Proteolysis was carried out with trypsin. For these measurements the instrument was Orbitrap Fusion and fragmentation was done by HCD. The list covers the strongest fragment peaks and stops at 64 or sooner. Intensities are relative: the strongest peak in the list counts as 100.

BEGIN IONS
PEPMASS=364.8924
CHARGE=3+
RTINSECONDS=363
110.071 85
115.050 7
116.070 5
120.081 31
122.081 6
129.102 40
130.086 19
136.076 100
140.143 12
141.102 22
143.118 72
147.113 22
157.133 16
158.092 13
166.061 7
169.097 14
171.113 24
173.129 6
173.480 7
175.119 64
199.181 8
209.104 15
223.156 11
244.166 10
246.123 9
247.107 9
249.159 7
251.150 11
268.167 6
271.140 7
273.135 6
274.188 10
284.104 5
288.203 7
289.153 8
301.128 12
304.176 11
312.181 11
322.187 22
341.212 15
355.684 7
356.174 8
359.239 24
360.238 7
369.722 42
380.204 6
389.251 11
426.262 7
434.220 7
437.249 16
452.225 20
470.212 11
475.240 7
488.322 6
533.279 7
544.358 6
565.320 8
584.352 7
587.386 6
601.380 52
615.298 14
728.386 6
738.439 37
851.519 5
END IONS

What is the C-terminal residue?
R (arginine).

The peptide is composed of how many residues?
It contains 9 residues.

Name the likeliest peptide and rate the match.
AVALHK[GG]ALR
Est. probability: 99%

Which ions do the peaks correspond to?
{"110.07": "immonium H", "143.12": "a2", "175.12": "y1", "601.38": "y4", "369.72": "y5++", "738.44": "y5", "359.24": "y3", "171.11": "b2", "322.19": "internal ALH", "341.21": "y8+++", "158.09": "y1-NH3", "584.35": "y4-NH3", "426.26": "y6++", "288.20": "y2", "851.52": "y6"}